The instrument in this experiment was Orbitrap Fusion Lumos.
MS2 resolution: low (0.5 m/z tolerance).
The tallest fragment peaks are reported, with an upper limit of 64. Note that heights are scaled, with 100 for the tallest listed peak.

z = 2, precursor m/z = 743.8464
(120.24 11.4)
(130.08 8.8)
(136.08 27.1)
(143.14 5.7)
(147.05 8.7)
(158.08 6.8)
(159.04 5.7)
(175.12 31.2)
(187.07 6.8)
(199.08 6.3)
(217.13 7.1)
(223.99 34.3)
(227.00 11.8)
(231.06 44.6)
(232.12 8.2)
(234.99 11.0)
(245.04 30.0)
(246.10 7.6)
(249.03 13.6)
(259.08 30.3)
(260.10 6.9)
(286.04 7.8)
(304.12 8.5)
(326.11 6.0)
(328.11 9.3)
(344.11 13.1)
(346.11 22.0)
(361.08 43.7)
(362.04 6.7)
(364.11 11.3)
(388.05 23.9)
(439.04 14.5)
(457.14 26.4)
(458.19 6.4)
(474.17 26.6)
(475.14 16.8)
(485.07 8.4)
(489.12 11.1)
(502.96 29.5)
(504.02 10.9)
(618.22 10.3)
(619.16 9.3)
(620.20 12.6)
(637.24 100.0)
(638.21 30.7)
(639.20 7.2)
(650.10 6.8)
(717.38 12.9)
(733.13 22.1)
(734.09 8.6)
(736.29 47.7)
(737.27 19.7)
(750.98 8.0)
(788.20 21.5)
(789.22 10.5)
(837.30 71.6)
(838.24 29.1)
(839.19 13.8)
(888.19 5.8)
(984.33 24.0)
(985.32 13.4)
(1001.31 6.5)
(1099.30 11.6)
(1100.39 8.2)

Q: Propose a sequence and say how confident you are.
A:
- [-17.0265]-QFEDFTVYLGER, probability 99%

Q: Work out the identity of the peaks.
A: 136.08 -> imm(Y), 158.08 -> y1-NH3, 175.12 -> y1, 231.06 -> a2, 259.08 -> b2, 286.04 -> y2-H2O, 304.12 -> y2, 344.11 -> y3-NH3, 361.08 -> y3, 362.04 -> y3 13C, 388.05 -> b3, 457.14 -> y4-NH3, 458.19 -> y4-NH3 13C, 474.17 -> y4, 485.07 -> b4-H2O, 502.96 -> b4, 504.02 -> b4 13C, 620.20 -> y5-NH3, 637.24 -> y5, 638.21 -> y5 13C, 650.10 -> b5, 733.13 -> b6-H2O, 734.09 -> b6-H2O 13C, 736.29 -> y6, 737.27 -> y6 13C, 837.30 -> y7, 838.24 -> y7 13C, 984.33 -> y8, 985.32 -> y8 13C, 1099.30 -> y9, 1100.39 -> y9 13C

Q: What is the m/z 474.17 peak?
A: What appears at m/z 474.17 is y4, namely the last 4 residues (LGER), charge 1+.

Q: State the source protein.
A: Ceruloplasmin (Cp, Q61147), residues 716 to 727.

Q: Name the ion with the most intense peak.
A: m/z 637.24 is identified as y5, representing the last 5 residues (YLGER), charge 1+.

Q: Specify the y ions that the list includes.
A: y1, y2, y3, y4, y5, y6, y7, y8 and y9.